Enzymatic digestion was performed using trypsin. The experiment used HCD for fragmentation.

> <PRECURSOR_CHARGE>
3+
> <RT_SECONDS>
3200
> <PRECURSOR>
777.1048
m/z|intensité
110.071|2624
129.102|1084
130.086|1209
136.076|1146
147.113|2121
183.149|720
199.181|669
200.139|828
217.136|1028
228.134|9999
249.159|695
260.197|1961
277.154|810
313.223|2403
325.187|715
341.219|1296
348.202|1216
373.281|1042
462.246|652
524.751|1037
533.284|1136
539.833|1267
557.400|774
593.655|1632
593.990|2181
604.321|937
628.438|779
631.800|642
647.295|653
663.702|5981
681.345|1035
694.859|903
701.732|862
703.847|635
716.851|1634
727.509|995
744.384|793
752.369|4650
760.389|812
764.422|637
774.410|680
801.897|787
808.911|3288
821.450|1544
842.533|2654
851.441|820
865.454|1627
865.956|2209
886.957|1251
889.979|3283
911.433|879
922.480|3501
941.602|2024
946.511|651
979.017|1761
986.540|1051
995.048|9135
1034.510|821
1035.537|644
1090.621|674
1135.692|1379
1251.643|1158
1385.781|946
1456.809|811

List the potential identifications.
  GGLIPLHNAASYGHVDVAALLIK | 0.99

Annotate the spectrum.
immonium H 110.071, y1-H2O 129.102, y1-NH3 130.086, immonium Y 136.076, y1 147.113, a3 200.139, b3 228.134, y2 260.197, a4 313.223, b4 341.219, internal PLH 348.202, y3 373.281, internal PLHN 462.246, internal PLHNA 533.284, y10^2 539.833, y5 557.400, internal PLHNAA 604.321, y6 628.438, b14^2 694.859, y7 727.509, b15^2 744.384, y15^2 764.422, b16^2 801.897, y16^2 821.450, y8 842.533, b17^2 851.441, b18^2 886.957, y17^2 889.979, b19^2 922.480, y9 941.602, y18^2 946.511, b20^2 979.017, y19-NH3^2 986.540, y19^2 995.048, y11 1135.692, b13 1251.643, y13 1385.781, y14 1456.809

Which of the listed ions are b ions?
b3, b4, b13, b14, b15, b16, b17, b18, b19 and b20.

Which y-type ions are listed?
y1, y2, y3, y5, y6, y7, y8, y9, y10, y11, y13, y14, y15, y16, y17, y18 and y19.

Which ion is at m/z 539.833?
Peak at m/z 539.833, assigned y10^2: the last 10 residues (HVDVAALLIK), charge 2+.